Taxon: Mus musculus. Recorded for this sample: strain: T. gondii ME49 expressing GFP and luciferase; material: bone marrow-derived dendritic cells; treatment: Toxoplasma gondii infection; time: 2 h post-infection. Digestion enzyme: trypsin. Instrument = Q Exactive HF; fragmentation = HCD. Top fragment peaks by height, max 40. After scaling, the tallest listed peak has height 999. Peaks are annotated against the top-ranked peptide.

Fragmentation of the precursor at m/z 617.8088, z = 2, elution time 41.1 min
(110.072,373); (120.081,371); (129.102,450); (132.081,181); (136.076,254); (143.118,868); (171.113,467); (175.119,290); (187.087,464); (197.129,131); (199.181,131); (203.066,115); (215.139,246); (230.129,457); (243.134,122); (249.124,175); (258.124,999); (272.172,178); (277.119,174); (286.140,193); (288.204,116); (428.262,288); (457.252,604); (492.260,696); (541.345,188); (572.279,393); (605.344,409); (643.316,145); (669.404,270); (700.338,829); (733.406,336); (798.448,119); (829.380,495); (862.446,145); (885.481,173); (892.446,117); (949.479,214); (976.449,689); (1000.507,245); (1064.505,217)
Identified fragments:
  143.118 a2
  171.113 b2
  175.119 y1
  286.140 b3
  288.204 y2
  428.262 y4-CH4SO
  492.260 y4
  541.345 y5-CH4SO
  605.344 y5
  669.404 y6-CH4SO
  733.406 y6
  798.448 y7-CH4SO
  862.446 y7
  885.481 y8-CH4SO
  949.479 y8
  1000.507 y9-CH4SO
  1064.505 y9
Matches:
- GLDSEQLGM[Oxidation]LR - 99%
Mods: oxidation on M9
Bonds covered: 8 of 10
Source protein: Signal transducer and activator of transcription 2 (Stat2, Q9WVL2)
Residues: 510-520
Species: Mus musculus
Residues the ladder does not order: G1-L2, G8-M9